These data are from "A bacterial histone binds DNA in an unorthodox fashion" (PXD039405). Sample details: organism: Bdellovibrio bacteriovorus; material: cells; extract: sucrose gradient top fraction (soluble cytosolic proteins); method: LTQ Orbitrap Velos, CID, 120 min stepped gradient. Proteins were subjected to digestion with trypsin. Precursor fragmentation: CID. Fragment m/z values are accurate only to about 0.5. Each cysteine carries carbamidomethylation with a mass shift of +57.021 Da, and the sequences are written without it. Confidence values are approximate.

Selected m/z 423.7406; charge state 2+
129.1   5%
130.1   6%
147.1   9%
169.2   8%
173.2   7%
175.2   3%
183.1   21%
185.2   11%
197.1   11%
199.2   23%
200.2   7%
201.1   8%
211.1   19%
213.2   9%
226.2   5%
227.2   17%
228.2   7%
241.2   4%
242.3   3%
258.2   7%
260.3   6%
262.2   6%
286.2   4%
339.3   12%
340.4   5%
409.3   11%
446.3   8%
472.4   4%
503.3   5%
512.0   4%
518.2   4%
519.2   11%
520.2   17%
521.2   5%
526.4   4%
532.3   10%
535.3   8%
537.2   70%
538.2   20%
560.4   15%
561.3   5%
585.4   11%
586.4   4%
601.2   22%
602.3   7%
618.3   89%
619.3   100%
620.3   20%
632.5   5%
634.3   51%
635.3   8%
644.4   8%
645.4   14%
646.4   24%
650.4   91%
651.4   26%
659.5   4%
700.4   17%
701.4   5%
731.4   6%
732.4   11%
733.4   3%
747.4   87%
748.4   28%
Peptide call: VPLQFDK (secure, 99%)
Modified residues: none; Calculated monoisotopic mass: 845.4647 Da; Precursor error: +2.3 ppm; Matched intensity: 42%; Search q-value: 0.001; Protein: Type 2 DNA topoisomerase 6 subunit B (top6B, A0A150WNL2); Location: 381-387; Neutral mass: 845.467 Da
Peak annotations:
129.1   5% y1-H2O
130.1   6% y1-NH3
147.1   9% y1
169.2   8% a2
173.2   7% unknown
175.2   3% unknown
183.1   21% unknown
185.2   11% unknown
197.1   11% b2
199.2   23% unknown
200.2   7% unknown
201.1   8% unknown
211.1   19% unknown
213.2   9% unknown
226.2   5% unknown
227.2   17% unknown
228.2   7% unknown
241.2   4% unknown
242.3   3% unknown
258.2   7% unknown
260.3   6% unknown
262.2   6% y2
286.2   4% unknown
339.3   12% unknown
340.4   5% unknown
409.3   11% y3
446.3   8% unknown
472.4   4% unknown
503.3   5% unknown
512.0   4% unknown
518.2   4% unknown
519.2   11% y4-H2O
520.2   17% y4-NH3
521.2   5% y4-NH3 13C
526.4   4% unknown
532.3   10% unknown
535.3   8% unknown
537.2   70% y4
538.2   20% y4 13C
560.4   15% unknown
561.3   5% unknown
585.4   11% b5
586.4   4% b5 13C
601.2   22% unknown
602.3   7% unknown
618.3   89% unknown
619.3   100% unknown
620.3   20% unknown
632.5   5% y5-H2O
634.3   51% unknown
635.3   8% unknown
644.4   8% unknown
645.4   14% unknown
646.4   24% unknown
650.4   91% y5
651.4   26% y5 13C
659.5   4% unknown
700.4   17% b6
701.4   5% b6 13C
731.4   6% unknown
732.4   11% unknown
733.4   3% unknown
747.4   87% y6
748.4   28% y6 13C